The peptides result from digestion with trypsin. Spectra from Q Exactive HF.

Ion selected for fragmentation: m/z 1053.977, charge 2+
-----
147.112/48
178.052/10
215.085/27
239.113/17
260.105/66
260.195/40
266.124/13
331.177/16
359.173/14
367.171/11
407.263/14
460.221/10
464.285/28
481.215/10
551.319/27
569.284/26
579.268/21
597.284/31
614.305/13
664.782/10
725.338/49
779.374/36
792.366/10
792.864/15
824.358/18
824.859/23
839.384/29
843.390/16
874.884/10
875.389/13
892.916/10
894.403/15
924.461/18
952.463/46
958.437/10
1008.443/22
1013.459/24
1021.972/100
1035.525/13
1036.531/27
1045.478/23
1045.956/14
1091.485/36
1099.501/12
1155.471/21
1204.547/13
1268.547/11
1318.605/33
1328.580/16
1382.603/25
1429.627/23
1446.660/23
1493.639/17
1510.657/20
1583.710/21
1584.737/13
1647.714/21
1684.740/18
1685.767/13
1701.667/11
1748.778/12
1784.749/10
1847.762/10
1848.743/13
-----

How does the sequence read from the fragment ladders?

Precursor m/z = 1053.977, charge = 2+, neutral mass = 2105.939 Da.

y series from the C-terminal end, starting value H2O + H+ (19.018):
y1 147.112: +128.094 = K
y2 260.195: +113.083 = L/I
y3 407.263: +147.068 = F
y4 464.285: +57.022 = G
y5 551.319: +87.034 = S
y6 779.374: +228.055 = C(+125.05)
y7 894.403: +115.029 = D
y8 1008.443: +114.040 = N
y9 1155.471: +147.028 = M(+15.99)
y10 1268.547: +113.076 = L/I
y11 1382.603: +114.056 = N
y12 1510.657: +128.054 = Q
y13 1647.714: +137.057 = H
y14 1748.778: +101.064 = T
Step from the last y ion to MH+: 358.17 = residues not identified by this step

b ions, from the N-terminus, starting at a proton (1.007):
b(n) 260.105: +259.098 = possibly M + Q (order not shown)
b(n) 359.173: +99.068 = V
b(n) 460.221: +101.048 = T
b(n) 597.284: +137.063 = H
b(n) 725.338: +128.054 = Q
b(n) 839.384: +114.046 = N
b(n) 952.463: +113.079 = L/I
b(n) 1099.501: +147.038 = M(+15.99)
b(n) 1328.580: +229.079 = possibly D + N (order not shown)
b(n) 1847.762: +519.182 = residues not identified by this step
Last b ion to MH+ minus water: 241.17 = possibly K + L/I (order not shown)

The steps fix <259.098>VTHQNLM(ox)NDC(nem)SGFLK, where a mass stands for residues that they leave open. Leu and Ile weigh the same, so both are written L.

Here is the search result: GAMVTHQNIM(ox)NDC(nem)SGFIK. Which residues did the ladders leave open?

259.098 Da is GAM, whose residues add up to 259.099.
Total: 2105.933 Da calculated, 2105.939 Da from the precursor.

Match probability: 0.99
Fragment assignments:
147.112	y1
239.113	int. TH
260.105	b3
260.195	y2
266.124	int. HQ
331.177	a4
359.173	b4
367.171	int. THQ
407.263	y3
460.221	b5
464.285	y4
481.215	int. THQN
551.319	y5
569.284	a6
579.268	b6-H2O
597.284	b6
664.782	b12++
725.338	b7
779.374	y6
792.366	y13-CH4SO++
792.864	y13-CH4SO++ iso1
824.358	y13++
824.859	y13++ iso1
839.384	b8
874.884	y14++
875.389	y14++ iso1
894.403	y7
952.463	b9
1008.443	y8
1021.972	parent-CH4SO++
1045.478	parent-NH3++
1091.485	y9-CH4SO
1099.501	b10
1155.471	y9
1268.547	y10
1318.605	y11-CH4SO
1328.580	b12
1382.603	y11
1446.660	y12-CH4SO
1493.639	y12-NH3
1510.657	y12
1647.714	y13
1748.778	y14
1847.762	b16